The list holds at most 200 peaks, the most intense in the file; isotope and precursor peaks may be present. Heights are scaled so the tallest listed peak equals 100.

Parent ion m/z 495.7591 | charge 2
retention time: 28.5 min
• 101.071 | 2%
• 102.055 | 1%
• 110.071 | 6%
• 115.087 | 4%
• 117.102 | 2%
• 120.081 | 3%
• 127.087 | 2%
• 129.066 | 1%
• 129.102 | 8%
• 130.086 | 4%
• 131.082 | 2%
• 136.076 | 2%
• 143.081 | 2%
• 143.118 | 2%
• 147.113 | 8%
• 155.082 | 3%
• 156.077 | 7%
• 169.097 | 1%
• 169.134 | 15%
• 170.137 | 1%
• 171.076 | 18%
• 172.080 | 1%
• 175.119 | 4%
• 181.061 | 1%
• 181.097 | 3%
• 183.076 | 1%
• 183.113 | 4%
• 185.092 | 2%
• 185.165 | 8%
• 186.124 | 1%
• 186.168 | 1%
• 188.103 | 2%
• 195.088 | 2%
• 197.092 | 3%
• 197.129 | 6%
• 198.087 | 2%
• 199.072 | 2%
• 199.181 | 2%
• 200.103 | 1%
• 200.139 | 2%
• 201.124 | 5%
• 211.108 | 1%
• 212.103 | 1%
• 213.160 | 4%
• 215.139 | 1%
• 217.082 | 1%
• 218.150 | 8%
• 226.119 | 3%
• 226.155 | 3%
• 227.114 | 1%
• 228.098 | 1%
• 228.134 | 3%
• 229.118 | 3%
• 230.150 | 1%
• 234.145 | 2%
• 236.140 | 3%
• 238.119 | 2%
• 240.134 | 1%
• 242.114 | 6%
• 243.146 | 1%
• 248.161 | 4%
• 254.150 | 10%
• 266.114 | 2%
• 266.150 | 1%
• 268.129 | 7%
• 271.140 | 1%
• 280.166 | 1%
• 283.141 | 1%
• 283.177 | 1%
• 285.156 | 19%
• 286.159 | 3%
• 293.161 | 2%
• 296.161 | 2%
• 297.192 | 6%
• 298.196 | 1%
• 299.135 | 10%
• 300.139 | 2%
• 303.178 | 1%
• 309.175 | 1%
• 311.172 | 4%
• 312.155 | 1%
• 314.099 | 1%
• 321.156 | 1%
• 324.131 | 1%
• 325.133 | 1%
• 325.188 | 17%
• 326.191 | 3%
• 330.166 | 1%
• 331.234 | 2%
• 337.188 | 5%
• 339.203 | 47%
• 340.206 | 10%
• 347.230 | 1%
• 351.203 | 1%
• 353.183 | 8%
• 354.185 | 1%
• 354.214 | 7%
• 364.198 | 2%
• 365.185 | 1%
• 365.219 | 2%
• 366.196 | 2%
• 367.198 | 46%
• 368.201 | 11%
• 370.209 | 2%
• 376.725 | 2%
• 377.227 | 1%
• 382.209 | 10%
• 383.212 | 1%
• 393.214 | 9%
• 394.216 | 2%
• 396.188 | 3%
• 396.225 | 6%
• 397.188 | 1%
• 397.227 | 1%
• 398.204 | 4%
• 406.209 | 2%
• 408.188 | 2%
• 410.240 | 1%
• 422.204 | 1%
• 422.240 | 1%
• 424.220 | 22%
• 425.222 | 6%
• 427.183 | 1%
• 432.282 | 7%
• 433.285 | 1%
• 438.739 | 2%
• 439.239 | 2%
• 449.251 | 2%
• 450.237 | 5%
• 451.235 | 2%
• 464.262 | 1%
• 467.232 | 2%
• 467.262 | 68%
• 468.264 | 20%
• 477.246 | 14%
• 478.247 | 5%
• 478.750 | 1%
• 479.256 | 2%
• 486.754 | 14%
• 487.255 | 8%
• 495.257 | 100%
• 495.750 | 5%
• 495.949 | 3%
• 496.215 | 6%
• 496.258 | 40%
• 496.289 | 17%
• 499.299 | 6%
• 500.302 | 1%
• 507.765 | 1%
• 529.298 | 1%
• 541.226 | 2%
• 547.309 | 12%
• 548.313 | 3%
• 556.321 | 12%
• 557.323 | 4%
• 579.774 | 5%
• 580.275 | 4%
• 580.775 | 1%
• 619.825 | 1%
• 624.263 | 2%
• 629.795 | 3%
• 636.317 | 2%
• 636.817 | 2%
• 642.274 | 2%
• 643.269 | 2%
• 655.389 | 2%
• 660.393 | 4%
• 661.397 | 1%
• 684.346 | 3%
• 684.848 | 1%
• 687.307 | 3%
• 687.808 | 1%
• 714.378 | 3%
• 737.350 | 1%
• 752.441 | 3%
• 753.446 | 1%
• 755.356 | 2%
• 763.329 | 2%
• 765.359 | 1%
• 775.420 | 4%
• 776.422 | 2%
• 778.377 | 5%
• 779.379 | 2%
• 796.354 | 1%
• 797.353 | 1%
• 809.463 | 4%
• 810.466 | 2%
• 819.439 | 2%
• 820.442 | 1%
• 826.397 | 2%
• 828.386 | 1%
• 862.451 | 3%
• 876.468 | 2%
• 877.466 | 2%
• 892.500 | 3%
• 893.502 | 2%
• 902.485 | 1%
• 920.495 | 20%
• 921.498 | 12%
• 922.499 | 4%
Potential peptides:
1. QSDLDTLAK, 90%
Mods: none
Molecular formula: C41H71N11O17
Calculated mass: 989.5029 Da
Error: +0.7 ppm
Intensity explained: 11%
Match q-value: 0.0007
Protein match: Ornithine transcarbamylase, mitochondrial (OTC, P00480)
Protein positions: 145-153
Species: Homo sapiens
Measured neutral mass: 989.504 Da
Residues whose order the peaks leave open: none
Labelled peaks: 101.071 (a1), 129.102 (y1-H2O), 130.086 (y1-NH3), 147.113 (y1), 188.103 (a2), 198.087 (b2-H2O), 199.072 (b2-NH3), 200.139 (y2-H2O), 201.124 (y2-NH3), 218.150 (y2), 314.099 (b3-NH3), 331.234 (y3), 427.183 (b4-NH3), 432.282 (y4), 433.285 (y4 isotope), 486.754 (precursor-H2O(2+)), 487.255 (precursor-H2O(2+) isotope), 529.298 (y5-H2O), 541.226 (b5-H2O), 547.309 (y5), 548.313 (y5 isotope), 642.274 (b6-H2O), 660.393 (y6), 661.397 (y6 isotope), 755.356 (b7-H2O), 775.420 (y7), 776.422 (y7 isotope), 826.397 (b8-H2O), 862.451 (y8)

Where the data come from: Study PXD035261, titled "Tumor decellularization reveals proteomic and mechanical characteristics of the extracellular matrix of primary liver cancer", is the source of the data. Species of origin: Homo sapiens. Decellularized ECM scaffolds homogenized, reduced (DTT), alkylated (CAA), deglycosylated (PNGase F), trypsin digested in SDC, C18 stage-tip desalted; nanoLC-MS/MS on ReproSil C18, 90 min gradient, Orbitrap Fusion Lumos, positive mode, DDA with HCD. The protein sample was treated with trypsin for digestion. Mass spectrometer: Orbitrap Fusion Lumos. Fragmentation method: HCD.